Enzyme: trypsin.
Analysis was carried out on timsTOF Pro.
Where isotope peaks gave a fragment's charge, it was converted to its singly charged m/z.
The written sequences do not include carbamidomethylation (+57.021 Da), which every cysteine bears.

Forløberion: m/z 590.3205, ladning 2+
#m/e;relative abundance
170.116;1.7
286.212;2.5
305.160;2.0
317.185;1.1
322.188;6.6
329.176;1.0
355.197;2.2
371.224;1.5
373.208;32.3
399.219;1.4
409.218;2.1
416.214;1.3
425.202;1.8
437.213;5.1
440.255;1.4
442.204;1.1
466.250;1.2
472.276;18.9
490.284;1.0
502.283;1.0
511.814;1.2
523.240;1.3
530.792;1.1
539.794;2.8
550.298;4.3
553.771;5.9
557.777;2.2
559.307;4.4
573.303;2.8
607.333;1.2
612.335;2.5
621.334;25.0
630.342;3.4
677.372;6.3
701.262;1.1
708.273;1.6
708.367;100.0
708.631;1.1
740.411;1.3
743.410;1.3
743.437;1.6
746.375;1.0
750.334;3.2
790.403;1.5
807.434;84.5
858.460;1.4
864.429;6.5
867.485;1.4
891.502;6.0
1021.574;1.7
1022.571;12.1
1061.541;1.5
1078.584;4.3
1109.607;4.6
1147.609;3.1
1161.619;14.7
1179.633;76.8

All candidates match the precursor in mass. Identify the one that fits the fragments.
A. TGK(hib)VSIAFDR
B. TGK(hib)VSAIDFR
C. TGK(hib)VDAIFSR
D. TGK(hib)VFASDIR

The answer is B.

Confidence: probable
Fragment assignments: 322.188 [y2]; 437.213 [y3]; 550.298 [y4]; 621.334 [y5]; 708.367 [y6]; 807.434 [y7]; 1021.574 [y8]; 1078.584 [y9]; 539.794 [y9^2]; 373.208 [b3]; 472.276 [b4]; 559.307 [b5]; 630.342 [b6]; 743.437 [b7]; 858.460 [b8]; 305.160 [y2-17]; 790.403 [y7-17]; 502.283 [y8-18^2]; 530.792 [y9-18^2]; 355.197 [b3-18]; 612.335 [b6-18]; 1179.633 [prec]